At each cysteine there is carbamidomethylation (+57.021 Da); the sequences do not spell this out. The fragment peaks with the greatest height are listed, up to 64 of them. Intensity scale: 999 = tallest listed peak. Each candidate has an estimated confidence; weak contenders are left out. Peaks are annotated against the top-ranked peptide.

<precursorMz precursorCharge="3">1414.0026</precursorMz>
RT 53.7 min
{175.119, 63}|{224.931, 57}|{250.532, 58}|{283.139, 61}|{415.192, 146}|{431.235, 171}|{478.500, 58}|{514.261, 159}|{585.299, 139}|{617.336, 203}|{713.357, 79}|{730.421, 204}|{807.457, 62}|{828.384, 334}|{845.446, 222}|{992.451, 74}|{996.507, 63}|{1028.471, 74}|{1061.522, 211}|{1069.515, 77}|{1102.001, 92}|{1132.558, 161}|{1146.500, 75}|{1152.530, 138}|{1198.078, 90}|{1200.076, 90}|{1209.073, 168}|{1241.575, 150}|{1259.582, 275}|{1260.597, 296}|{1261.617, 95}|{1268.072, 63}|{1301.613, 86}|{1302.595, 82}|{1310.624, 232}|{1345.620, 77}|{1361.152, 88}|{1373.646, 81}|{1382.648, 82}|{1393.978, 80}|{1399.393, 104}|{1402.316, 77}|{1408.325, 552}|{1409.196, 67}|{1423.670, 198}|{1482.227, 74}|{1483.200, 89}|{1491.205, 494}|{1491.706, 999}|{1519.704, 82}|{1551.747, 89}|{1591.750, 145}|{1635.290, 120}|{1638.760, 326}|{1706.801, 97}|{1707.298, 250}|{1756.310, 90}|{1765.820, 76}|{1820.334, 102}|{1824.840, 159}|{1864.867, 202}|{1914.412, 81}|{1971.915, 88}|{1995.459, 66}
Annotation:
175.12,y(1)
431.24,y(5)
617.34,y(7)
730.42,y(8)
845.45,y(9)
1061.52,y(11)
1132.56,y(12)
1423.67,y(14)
1551.75,y(15)
1638.76,y(16)
1824.84,y(17)
1310.62,y(24)(2+)
1361.15,y(25)(2+)
1491.21,y(27)(2+)
1706.80,y(32)(2+)
415.19,b(4)
514.26,b(5)
585.30,b(6)
713.36,b(7)
828.38,b(8)
1146.50,b(12)
1259.58,b(13)
1519.70,b(15)
992.45,b(19)(2+)
1301.61,b(24)(2+)
283.14,b(3)-NH3
1241.58,b(13)-H2O
1491.71,a(15)
1408.33,prec-NH3(3+)
1707.30,y(32)(2+) M+1
Candidates:
- NGKDVAQDGSSSLPYTPEHAFTLWSQYQATDDISVGAGAR 0.99
Elemental formula: C184H275N51O65 | Mass error: +1.9 ppm | Share of listed intensity explained: 66% | Bond coverage: 21 of 39 | Taxon: Escherichia coli | Residues whose order the peaks leave open: N1-D4, G9-S12, P14-Y15, P17-H19, A20-L23, Y27-Q28, T30-D31, S34-V35, G36-A39

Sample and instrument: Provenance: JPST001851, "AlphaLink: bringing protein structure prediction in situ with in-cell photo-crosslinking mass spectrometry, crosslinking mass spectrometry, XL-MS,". Species sampled: Escherichia coli. Photo-leucine labelled E. coli UV-crosslinked in cells; membrane enrichment, SDS-PAGE in-gel trypsin digestion, SCX then SEC fractionation; C18 nanoLC on Orbitrap Fusion Lumos, DDA, decision-tree HCD, Orbitrap MS2. Sample details: run type: fraction series; strain: K12; material: cells; treatment: photo-leucine labelling and in-cell UV crosslinking; dose: 0.75 mM photo-leucine; time: 22 h growth; medium: M9 minimal medium with 0.2% glucose; extract: membrane fraction, crosslinked peptides enriched by SCX and SEC; fraction: SCX20_SEC6. The peptides come from proteins digested with trypsin. These spectra were measured on Orbitrap Fusion Lumos.